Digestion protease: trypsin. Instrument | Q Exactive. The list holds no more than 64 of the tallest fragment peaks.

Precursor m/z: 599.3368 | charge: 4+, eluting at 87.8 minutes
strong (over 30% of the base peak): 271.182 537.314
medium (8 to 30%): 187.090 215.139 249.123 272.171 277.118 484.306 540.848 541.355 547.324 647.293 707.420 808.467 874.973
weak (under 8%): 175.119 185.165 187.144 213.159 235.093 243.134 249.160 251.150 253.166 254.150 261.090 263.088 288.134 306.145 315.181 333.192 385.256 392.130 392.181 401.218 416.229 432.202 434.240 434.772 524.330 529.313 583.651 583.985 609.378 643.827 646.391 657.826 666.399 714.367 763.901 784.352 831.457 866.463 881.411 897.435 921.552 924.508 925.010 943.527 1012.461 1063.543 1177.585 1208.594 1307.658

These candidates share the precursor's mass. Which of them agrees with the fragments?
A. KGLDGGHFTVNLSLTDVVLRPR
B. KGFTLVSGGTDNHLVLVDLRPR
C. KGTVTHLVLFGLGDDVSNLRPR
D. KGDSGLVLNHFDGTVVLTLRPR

The answer is KGFTLVSGGTDNHLVLVDLRPR, option B.

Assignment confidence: high
Fragment assignments: 175.119 is y1 | 272.171 is y2 | 541.355 is y4 | 271.182 is y4^2 | 434.772 is y7^2 | 484.306 is y8^2 | 540.848 is y9^2 | 609.378 is y10^2 | 666.399 is y11^2 | 831.457 is y15^2 | 874.973 is y16^2 | 583.651 is y16^3 | 924.508 is y17^2 | 333.192 is b3 | 434.240 is b4 | 547.324 is b5 | 646.391 is b6 | 1063.543 is b11 | 1177.585 is b12 | 657.826 is b13^2 | 714.367 is b14^2 | 763.901 is b15^2 | 524.330 is y4-17 | 866.463 is y16-17^2 | 315.181 is b3-18 | 416.229 is b4-18 | 529.313 is b5-18 | 185.165 is int. LV-28 | 187.144 is int. TL-28 | 213.159 is int. LV | 215.139 is int. TL | 249.123 is int. FT | 251.150 is int. HL | 288.134 is int. GFT-18 | 306.145 is int. GFT | 583.985 is y16^3 isotope | 925.010 is y17^2 isotope